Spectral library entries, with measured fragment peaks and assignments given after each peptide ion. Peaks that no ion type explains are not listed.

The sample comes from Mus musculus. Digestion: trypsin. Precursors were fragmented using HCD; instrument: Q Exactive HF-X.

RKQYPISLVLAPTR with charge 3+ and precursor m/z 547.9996
101.071: 86 imm Q
136.076: 870 imm Y
175.119: 167 y1
337.193: 108 b5++
373.220: 330 y3
393.735: 206 b6++
437.252: 137 b7++
444.257: 480 y4
493.791: 184 b8++
543.324: 94 b9++
557.341: 999 y5
576.326: 151 b4
656.412: 467 y6
786.463: 120 b6
856.524: 437 y8
986.571: 132 b8
Estimated confidence: confident, 99%

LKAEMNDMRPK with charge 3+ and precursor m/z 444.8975
102.056: 112 imm E
104.053: 109 imm M
129.103: 999 y1-H2O
130.087: 48 y1-NH3
147.113: 88 y1
226.155: 49 y2-H2O
242.186: 49 b2
244.166: 57 y2
266.158: 113 y4++
400.267: 59 y3
501.728: 38 y8-H2O++
510.732: 42 y8++
531.309: 158 y4
537.740: 36 y9-NH3++
546.252: 177 y9++
610.300: 131 y10++
646.338: 120 y5
760.378: 122 y6
891.418: 95 y7
Estimated confidence: confident, 99%